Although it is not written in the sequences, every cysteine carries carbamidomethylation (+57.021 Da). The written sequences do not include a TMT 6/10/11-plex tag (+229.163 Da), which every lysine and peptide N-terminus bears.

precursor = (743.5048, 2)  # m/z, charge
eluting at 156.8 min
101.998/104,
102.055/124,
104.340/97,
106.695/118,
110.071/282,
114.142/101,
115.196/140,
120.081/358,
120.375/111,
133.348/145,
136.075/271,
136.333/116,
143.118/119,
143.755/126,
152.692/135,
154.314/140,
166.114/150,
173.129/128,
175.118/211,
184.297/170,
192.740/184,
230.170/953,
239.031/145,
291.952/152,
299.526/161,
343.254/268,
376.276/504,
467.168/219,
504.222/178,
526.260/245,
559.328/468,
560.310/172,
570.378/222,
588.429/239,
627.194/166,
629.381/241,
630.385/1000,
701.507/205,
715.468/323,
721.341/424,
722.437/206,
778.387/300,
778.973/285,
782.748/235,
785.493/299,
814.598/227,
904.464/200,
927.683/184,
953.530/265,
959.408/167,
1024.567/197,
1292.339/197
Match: LTDLILLVK
P(correct): 0.99
Competing matches: nothing close
Chemical formula: C65[13C]8H130N12[15N]2O17
Mass error: +0.2 ppm
Explained intensity: 27%
Cleavages seen: 6 of 8
From protein: 2'-5' oligoadenylate synthase (OAS2, A0ABI7Y4I1)
Position in protein: 196-204
Organism: Felis catus
Precursor neutral mass: 1484.995 Da
Order not shown by the fragments: T2-D3, L7-V8
Annotation:
y1 376.276
y3 588.429
y4 701.507
y5 814.598
y6 927.683
b1 343.254
b3 559.328
b5 785.493
cleaved tag 230.170

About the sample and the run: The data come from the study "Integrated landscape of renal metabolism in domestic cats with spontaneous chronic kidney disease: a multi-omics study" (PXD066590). The sample comes from Felis catus. Sample details: material: kidney medulla. Proteins were proteolysed with trypsin. Mass spectrometer used: Orbitrap Fusion Lumos.